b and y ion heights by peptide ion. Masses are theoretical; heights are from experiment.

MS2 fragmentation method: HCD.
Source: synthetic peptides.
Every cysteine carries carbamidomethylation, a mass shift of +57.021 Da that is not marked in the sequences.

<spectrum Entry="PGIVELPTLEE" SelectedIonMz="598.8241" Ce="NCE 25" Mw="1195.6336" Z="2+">
<m_z>148.060 155.081 268.166 277.103 367.234 390.187 496.277 588.288 609.361 701.372 807.461 920.545 1049.588</m_z>
<ab>60 5 14 30 18 9 41 100 100 17 51 59 46</ab>
<annotation>"y1" "b2" "b3" "y2" "b4" "y3" "b5" "y5" "b6" "y6" "b8" "b9" "b10"</annotation>
</spectrum>

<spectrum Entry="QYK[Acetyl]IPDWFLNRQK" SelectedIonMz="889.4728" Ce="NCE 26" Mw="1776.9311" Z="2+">
<m_z>147.113 292.129 462.235 496.277 545.315 575.319 602.317 658.399 658.859 743.912 805.468 816.420 825.444 991.547 1106.574 1203.627 1316.711 1486.817</m_z>
<ab>1 2 30 1 4 14 14 2 2 7 5 4 5 20 1 100 13 6</ab>
<annotation>"y1" "b2" "b3" "y7++" "y4" "b4" "y9++" "y5" "y10++" "y11++" "y6" "b12++" "y12++" "y7" "y8" "y9" "y10" "y11"</annotation>
</spectrum>

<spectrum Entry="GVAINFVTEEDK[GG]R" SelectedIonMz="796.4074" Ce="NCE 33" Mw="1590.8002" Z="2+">
<m_z>157.097 175.119 228.134 417.257 532.284 602.330 661.326 682.844 790.369 891.417 990.485 1137.553 1251.596 1364.680</m_z>
<ab>24 25 71 53 12 6 22 5 18 100 75 48 82 8</ab>
<annotation>"b2" "y1" "b3" "y2" "y3" "b6" "y4" "y10++" "y5" "y6" "y7" "y8" "y9" "y10"</annotation>
</spectrum>

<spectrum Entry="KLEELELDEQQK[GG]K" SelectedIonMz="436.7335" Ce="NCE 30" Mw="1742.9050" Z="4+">
<m_z>147.113 242.186 250.639 297.151 323.188 371.229 387.709 389.251 445.222 500.271 501.764 517.309 533.274 566.286 613.356 645.368 742.398 774.410 889.437 1002.521</m_z>
<ab>25 11 2 2 5 19 2 28 25 100 25 20 4 5 60 18 30 26 37 3</ab>
<annotation>"y1" "b2" "b4++" "y6+++" "y4++" "b3" "y5++" "y2" "y6++" "b4" "y7++" "y3" "b12+++" "y8++" "b5" "y4" "b6" "y5" "y6" "y7"</annotation>
</spectrum>

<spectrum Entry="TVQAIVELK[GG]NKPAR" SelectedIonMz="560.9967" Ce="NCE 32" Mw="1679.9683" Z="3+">
<m_z>172.108 175.119 201.123 329.182 343.209 400.219 414.246 470.788 471.304 535.309 584.844 585.347 641.385 676.904 740.933 827.485 940.569 1069.611 1168.680 1281.764</m_z>
<ab>10 44 62 39 50 10 10 32 19 52 92 74 63 100 94 24 28 38 32 7</ab>
<annotation>"y3++" "y1" "b2" "b3" "y3" "b4" "y6++" "y7++" "y4" "y8++" "y9++" "y5" "y10++" "y11++" "y12++" "y6" "y7" "y8" "y9" "y10"</annotation>
</spectrum>

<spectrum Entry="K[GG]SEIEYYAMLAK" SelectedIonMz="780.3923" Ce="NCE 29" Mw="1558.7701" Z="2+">
<m_z>147.113 218.150 330.177 331.234 459.220 462.274 514.240 533.312 549.759 572.304 696.375 701.346 859.438 864.410 988.481 1027.473 1098.510 1101.565 1230.608 1317.640 1342.635</m_z>
<ab>53 67 48 44 66 46 9 35 20 32 41 21 74 23 100 10 20 70 73 55 12</ab>
<annotation>"y1" "y2" "b2" "y3" "b3" "y4" "b7++" "y5" "b8++" "b4" "y6" "b5" "y7" "b6" "y8" "b7" "b8" "y9" "y10" "y11" "b10"</annotation>
</spectrum>

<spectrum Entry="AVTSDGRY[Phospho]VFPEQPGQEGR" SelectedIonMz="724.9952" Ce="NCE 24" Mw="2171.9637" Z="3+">
<m_z>171.113 232.140 272.160 322.162 386.191 465.689 499.239 515.224 546.263 572.773 588.758 637.284 643.316 701.806 765.835 771.374 850.383 900.417 907.897 930.372 951.413 997.470 1001.936 1029.440 1144.538 1176.509 1402.604 1530.662</m_z>
<ab>14 2 3 23 4 10 100 10 3 29 14 7 91 8 8 16 9 12 7 8 12 56 53 32 11 86 3 4</ab>
<annotation>"b2" "y2" "b3" "y6++" "y7++" "b8++" "y9++" "b9++" "y5" "y10++" "b10++" "b11++" "y6" "b12++" "b13++" "y7" "y14++" "y8" "y15++" "b8" "y16++" "y9" "y17++" "b9" "y10" "b10" "b12" "b13"</annotation>
</spectrum>

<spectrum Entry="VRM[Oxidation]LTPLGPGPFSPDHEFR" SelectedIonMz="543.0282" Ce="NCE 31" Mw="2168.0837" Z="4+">
<m_z>175.119 202.110 235.110 256.177 294.648 309.176 322.187 357.702 377.845 400.688 403.212 414.244 429.204 442.755 444.204 451.230 516.296 517.738 566.265 588.289 594.775 617.344 643.302 671.812 685.368 703.316 728.354 776.881 800.369 827.481 884.502 887.401 1034.469 1131.522 1188.543</m_z>
<ab>35 4 4 6 19 27 27 41 31 25 8 4 62 17 29 14 18 6 68 61 76 81 82 100 19 19 7 15 100 32 47 45 19 5 14</ab>
<annotation>"y1" "b3++" "y5+++" "b2" "y4++" "b5++" "y2" "b6++" "y9+++" "y6++" "b3" "b7++" "y11+++" "b8++" "y7++" "y3" "b4" "y8++" "y9++" "y4" "y10++" "b5" "y11++" "y12++" "b13++" "y5" "y13++" "y14++" "y6" "b7" "b8" "y7" "y8" "y9" "y10"</annotation>
</spectrum>

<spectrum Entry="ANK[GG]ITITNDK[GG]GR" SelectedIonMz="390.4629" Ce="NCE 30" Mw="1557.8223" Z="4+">
<m_z>175.119 186.087 214.616 232.140 237.643 295.156 321.682 352.178 378.224 402.702 428.225 459.244 474.278 541.309 589.305 642.357 703.348 804.396 917.480 1018.528</m_z>
<ab>12 18 12 37 2 5 2 6 2 16 59 5 34 9 41 7 47 100 6 2</ab>
<annotation>"y1" "b2" "b3++" "y2" "y3++" "y4++" "b5++" "y5++" "b6++" "y6++" "b3" "y7++" "y3" "b4" "y4" "b5" "y5" "y6" "y7" "y8"</annotation>
</spectrum>

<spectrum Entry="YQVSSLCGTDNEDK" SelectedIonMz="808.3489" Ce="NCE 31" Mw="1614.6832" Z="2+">
<m_z>147.113 262.140 292.129 391.198 505.225 620.252 721.300 778.321 938.352 1051.436 1138.468 1225.515 1324.568</m_z>
<ab>3 3 100 16 11 8 3 25 32 15 15 47 39</ab>
<annotation>"y1" "y2" "b2" "b3" "y4" "y5" "y6" "y7" "y8" "y9" "y10" "b11" "y12"</annotation>
</spectrum>

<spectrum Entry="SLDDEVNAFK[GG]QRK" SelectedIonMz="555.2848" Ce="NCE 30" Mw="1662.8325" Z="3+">
<m_z>201.123 303.214 316.150 431.177 431.272 446.262 503.283 552.817 617.339 673.410 674.852 732.365 788.908 820.479 891.516 1005.559 1104.627</m_z>
<ab>13 1 2 1 3 2 7 8 8 5 17 100 4 6 5 10 2</ab>
<annotation>"b2" "y2" "b3" "b4" "y3" "y6++" "y7++" "y8++" "y9++" "y4" "y10++" "y11++" "y12++" "y5" "y6" "y7" "y8"</annotation>
</spectrum>

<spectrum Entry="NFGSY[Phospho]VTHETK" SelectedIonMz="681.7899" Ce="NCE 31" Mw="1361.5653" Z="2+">
<m_z>147.113 248.160 262.119 319.140 377.203 479.208 514.262 522.724 551.234 615.310 624.768 714.378 957.408 986.377 1044.440 1101.461 1115.419</m_z>
<ab>26 28 24 10 4 3 17 12 37 25 28 17 14 3 25 100 3</ab>
<annotation>"y1" "y2" "b2" "b3" "y3" "y7++" "y4" "y8++" "y9++" "y5" "y10++" "y6" "y7" "b8" "y8" "y9" "b9"</annotation>
</spectrum>

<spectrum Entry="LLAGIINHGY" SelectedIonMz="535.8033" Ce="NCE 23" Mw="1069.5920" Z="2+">
<m_z>227.175 239.103 298.213 355.234 376.162 422.719 445.266 468.318 479.261 490.204 581.402 603.289 716.373 773.394 844.431 957.515</m_z>
<ab>67 1 13 11 3 12 1 11 7 9 2 29 6 29 100 7</ab>
<annotation>"b2" "y2" "b3" "b4" "y3" "y8++" "b9++" "b5" "y9++" "y4" "b6" "y5" "y6" "y7" "y8" "y9"</annotation>
</spectrum>